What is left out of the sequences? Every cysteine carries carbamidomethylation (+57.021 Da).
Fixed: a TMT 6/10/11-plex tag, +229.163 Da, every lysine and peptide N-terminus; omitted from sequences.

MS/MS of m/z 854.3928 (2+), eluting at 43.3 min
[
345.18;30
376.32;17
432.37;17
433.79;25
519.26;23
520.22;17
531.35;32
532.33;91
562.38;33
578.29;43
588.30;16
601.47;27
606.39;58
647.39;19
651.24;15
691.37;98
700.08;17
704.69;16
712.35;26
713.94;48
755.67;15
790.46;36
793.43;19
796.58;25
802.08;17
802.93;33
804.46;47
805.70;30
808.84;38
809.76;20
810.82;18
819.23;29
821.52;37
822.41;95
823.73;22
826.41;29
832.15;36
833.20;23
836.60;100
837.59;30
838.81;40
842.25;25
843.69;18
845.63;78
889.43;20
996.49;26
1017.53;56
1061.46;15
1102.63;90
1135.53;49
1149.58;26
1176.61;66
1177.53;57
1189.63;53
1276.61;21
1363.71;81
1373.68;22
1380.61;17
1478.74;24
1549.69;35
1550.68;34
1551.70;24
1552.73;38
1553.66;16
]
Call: DSSSPWQCPVCR
Posterior probability: 99%
Runners-up: none
PTMs: only the fixed ones
Bond coverage: 8 of 11
Protein match: Zinc finger MYND domain-containing protein 11 (ZMYND11, Q15326)
Residues: 135-146
Measured neutral mass: 1706.771 Da
Stretches of unproven order: P5-W6, P9-V10, C11-R12
Peak identities: [(691.37, "y5+"), (1102.63, "y8+"), (1363.71, "y11+"), (845.63, "p-H2O++"), (606.39, "b4+"), (1017.53, "b7+"), (1189.63, "y9+"), (531.35, "y4+"), (345.18, "b1+"), (1149.58, "a8+"), (519.26, "b3+"), (1373.68, "b10+"), (1276.61, "y10+"), (889.43, "b6+"), (432.37, "b2+"), (588.30, "b4-H2O+")]

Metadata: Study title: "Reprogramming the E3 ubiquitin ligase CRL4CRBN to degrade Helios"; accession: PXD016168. Species: Homo sapiens. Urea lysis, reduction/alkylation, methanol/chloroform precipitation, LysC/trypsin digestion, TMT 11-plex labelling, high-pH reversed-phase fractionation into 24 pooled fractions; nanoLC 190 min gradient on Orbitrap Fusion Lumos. Sample conditions: run type: fraction series; strain: Jurkat; material: cells; health: T-cell acute lymphoblastic leukemia cell line; time: 4 hours; tmt channels: vehicle (DMSO) x3, ALV1 1 µM, ALV2 1 µM; fraction: 11. Protein cleavage by trypsin. Peptides were fragmented with CID and the spectra were recorded on Orbitrap Fusion Lumos. The fragment scans are low resolution (about ±0.5 m/z).